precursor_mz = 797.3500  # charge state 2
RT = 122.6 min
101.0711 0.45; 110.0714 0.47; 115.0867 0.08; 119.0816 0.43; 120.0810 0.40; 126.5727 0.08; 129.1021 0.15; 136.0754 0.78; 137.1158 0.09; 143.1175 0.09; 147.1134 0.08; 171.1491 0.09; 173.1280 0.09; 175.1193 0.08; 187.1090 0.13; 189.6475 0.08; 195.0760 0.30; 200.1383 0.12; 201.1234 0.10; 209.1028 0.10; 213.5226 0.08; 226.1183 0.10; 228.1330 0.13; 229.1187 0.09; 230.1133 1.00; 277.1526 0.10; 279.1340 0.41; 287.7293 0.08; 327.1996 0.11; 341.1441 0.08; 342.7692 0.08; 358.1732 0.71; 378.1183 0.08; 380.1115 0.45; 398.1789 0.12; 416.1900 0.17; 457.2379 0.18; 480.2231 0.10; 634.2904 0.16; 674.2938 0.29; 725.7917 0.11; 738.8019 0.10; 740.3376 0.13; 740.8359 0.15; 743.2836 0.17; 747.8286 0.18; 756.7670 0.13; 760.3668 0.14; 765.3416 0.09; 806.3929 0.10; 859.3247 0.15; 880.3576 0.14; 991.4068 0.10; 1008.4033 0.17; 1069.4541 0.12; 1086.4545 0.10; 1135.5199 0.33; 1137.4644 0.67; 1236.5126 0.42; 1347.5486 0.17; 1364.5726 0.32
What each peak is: 279.1340 [y2] | 416.1900 [y3] | 634.2904 [y5] | 765.3416 [y6] | 880.3576 [y7] | 1008.4033 [y8] | 1137.4644 [y9] | 1236.5126 [y10] | 1364.5726 [y11] | 230.1133 [b2] | 358.1732 [b3] | 457.2379 [b4] | 398.1789 [y3-18] | 991.4068 [y8-17] | 1347.5486 [y11-17] | 674.2938 [y11-17^2] | 341.1441 [b3-17] | 200.1383 [QV-28 internal] | 201.1234 [VE-28 internal] | 209.1028 [AH internal] | 228.1330 [QV internal] | 229.1187 [VE internal] | 101.0711 [Imm-Q] | 110.0714 [Imm-H] | 120.0810 [Imm-F] | 136.0754 [Imm-Y]
ID: TQQVEQDMFAHPY [99%]
Mods: none | Elemental formula: C70H100N18O23S | Bonds covered: 9 of 12 | Protein match: Exosome complex component 10 (EXOSC10, Q01780) | Position in protein: 246-258

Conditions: Organism of origin: Homo sapiens. Fragmentation was done with HCD.